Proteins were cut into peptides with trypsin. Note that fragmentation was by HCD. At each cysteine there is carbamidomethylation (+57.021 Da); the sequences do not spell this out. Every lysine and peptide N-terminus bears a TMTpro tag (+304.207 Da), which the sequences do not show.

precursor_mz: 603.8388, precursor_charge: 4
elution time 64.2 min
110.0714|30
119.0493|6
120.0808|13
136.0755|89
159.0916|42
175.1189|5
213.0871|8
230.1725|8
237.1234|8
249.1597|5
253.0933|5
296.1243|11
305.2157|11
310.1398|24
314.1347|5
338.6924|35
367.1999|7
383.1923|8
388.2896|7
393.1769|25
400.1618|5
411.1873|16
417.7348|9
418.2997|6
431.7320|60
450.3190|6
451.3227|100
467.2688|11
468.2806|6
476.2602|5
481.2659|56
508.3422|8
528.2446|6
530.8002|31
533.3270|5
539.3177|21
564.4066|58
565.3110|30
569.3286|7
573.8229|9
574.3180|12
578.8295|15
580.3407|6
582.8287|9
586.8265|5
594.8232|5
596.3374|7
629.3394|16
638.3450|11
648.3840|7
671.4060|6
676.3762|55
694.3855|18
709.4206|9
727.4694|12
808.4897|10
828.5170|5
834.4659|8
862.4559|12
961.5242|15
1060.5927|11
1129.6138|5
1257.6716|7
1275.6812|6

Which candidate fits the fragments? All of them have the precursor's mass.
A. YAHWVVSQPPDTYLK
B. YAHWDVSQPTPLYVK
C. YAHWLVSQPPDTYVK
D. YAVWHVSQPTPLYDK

Choice A (YAHWVVSQPPDTYLK).

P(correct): 99%
Fragment annotation:
mz,ion
451.3227,y1
564.4066,y2
727.4694,y3
828.5170,y4
569.3286,y7(2+)
468.2806,b1
539.3177,b2
676.3762,b3
338.6924,b3(2+)
862.4559,b4
431.7320,b4(2+)
961.5242,b5
481.2659,b5(2+)
1060.5927,b6
530.8002,b6(2+)
574.3180,b7(2+)
1275.6812,b8
638.3450,b8(2+)
1129.6138,b7-H2O
565.3110,b7-H2O(2+)
1257.6716,b8-H2O
629.3394,b8-H2O(2+)
648.3840,a3
834.4659,a4
213.0871,int PD
296.1243,int PDT-H2O
310.1398,int PPD
314.1347,int PDT
411.1873,int PPDT
110.0714,imm. H
136.0755,imm. Y
159.0916,imm. W
305.2157,tag ion